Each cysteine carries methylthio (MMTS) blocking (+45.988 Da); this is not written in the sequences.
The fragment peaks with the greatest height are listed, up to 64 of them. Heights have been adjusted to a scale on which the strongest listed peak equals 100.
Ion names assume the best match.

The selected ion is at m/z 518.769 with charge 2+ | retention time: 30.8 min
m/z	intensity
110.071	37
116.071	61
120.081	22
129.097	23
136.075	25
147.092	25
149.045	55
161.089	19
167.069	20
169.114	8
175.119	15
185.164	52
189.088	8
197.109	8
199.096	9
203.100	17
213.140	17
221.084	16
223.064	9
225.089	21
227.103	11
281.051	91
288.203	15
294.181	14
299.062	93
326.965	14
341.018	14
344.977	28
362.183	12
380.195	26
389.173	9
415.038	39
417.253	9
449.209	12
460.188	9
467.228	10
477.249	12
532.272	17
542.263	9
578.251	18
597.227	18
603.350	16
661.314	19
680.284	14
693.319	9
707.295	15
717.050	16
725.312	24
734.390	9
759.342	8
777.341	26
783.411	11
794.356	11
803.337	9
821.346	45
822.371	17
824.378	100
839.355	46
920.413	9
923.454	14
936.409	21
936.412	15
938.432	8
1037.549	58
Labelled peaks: y1 175.119; y2 288.203; y4 532.272; y5 661.314; y6 824.378; y7 923.454; a2 185.164; Imm-Y 136.075
Proposed sequence: LVYEN[+0.9840]EIR
Confidence in the match: near certain, 99%
Chemical formula: C46H73N11O16
Theoretical neutral mass: 1035.5237 Da
Backbone bonds with an ion: 6 of 7
Observed mass: 1035.523 Da
Order not fixed by the main ion series: N5-E6

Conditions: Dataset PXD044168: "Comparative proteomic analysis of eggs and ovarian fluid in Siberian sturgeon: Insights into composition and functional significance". The sample is from Acipenser baerii. The digestion used trypsin. Instrument = Orbitrap Exploris 480.